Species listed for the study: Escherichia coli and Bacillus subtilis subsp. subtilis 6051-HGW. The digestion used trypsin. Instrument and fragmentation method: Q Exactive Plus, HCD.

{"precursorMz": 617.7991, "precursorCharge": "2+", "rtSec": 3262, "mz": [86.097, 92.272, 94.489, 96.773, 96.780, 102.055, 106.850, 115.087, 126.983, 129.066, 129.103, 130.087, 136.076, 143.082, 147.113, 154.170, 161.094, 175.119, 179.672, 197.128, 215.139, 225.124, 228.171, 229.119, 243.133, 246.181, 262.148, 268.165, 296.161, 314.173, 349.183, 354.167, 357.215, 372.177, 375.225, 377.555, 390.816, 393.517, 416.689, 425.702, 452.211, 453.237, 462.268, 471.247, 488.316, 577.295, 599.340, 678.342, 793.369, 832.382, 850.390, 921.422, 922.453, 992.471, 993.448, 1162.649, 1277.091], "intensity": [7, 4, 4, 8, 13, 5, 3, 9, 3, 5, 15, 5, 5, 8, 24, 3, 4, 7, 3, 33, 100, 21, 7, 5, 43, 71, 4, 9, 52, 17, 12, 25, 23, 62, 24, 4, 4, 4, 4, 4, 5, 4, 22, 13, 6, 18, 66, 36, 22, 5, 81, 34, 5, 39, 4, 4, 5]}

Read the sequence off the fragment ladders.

The precursor ion (m/z 617.7991, charge 2+) has a neutral mass of 1233.584 Da.

Stepping through the y ions from the C-terminus, beginning from water plus a proton (19.018):
y1 175.119: +156.101 = R
y2 262.148: +87.029 = S
y3 349.183: +87.035 = S
y4 462.268: +113.085 = L/I
y5 577.295: +115.027 = D
y6 678.342: +101.047 = T
y7 793.369: +115.027 = tentatively D
y8 850.390: +57.021 = G
y9 921.422: +71.032 = A
y10 992.471: +71.049 = A
Subtracting the last y ion from MH+: 242.12 = possibly E + L/I, or K + N, or N + Q

Starting from a proton (1.007), the b series reads from the N-terminus:
b2 243.133: +242.126 = possibly E + L/I, or K + N
b3 314.173: +71.040 = A

Sequence with mass gaps: [242.126 Da]AAG[115.027 Da]TDLSSR. Leu and Ile weigh the same, so both are written L.

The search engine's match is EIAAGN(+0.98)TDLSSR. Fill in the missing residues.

EI accounts for the 242.126 gap (calc. 242.127).
N(+0.98) accounts for the 115.027 gap (calc. 115.027).
Total: 1233.584 Da calculated, 1233.584 Da from the precursor.

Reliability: 0.99
Peak assignments: immonium L/I = 86.097, a1 = 102.055, internal AA-CO = 115.087, internal AG = 129.066, internal AA = 143.082, y1 = 175.119, a2 = 215.139, b2-H2O = 225.124, internal DL = 229.119, b2 = 243.133, y2 = 262.148, b3-H2O = 296.161, b3 = 314.173, y3 = 349.183, y8-H2O^2 = 416.689, y8^2 = 425.702, y9-H2O^2 = 452.211, y4 = 462.268, y5 = 577.295, y6 = 678.342, y7 = 793.369, y8-H2O = 832.382, y8 = 850.390, y9 = 921.422, y10 = 992.471